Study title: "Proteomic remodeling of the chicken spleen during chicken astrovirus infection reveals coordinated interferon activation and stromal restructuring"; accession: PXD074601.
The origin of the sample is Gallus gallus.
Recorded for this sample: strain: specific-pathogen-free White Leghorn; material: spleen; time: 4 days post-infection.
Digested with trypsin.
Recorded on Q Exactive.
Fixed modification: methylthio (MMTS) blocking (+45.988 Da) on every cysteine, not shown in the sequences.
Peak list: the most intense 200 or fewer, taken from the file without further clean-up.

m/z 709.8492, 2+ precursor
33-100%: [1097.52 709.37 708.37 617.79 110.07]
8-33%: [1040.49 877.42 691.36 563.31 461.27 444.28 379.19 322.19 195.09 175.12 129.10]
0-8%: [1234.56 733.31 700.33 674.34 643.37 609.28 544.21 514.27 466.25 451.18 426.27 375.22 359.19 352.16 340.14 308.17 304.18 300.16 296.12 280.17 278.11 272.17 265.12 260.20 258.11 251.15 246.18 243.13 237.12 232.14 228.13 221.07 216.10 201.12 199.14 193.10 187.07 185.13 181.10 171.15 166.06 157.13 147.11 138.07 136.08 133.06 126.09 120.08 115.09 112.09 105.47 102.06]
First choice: ALHGYADQPGPHR
Match confidence: 0.99
Modified residues: none; Intensity explained: 48%; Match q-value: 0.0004; From protein: Mannosyl-oligosaccharide glucosidase (MOGS, A0A8V0XKB2)
Matched peaks: y(1) = 175.12, y(4) = 466.25, y(5) = 563.31, y(6) = 691.36, y(8) = 877.42, y(9) = 1040.49, y(10) = 1097.52, y(11) = 1234.56, y(11)++ = 617.79, y(12)++ = 674.34, b(3) = 322.19, y(11)-NH3++ = 609.28, b(3)-H2O = 304.18, a(2) = 157.13, int AD = 187.07, int HG = 195.09, int LH = 251.15, int LHG = 308.17, H immonium = 110.07, R-NH3 immonium = 112.09, Y immonium = 136.08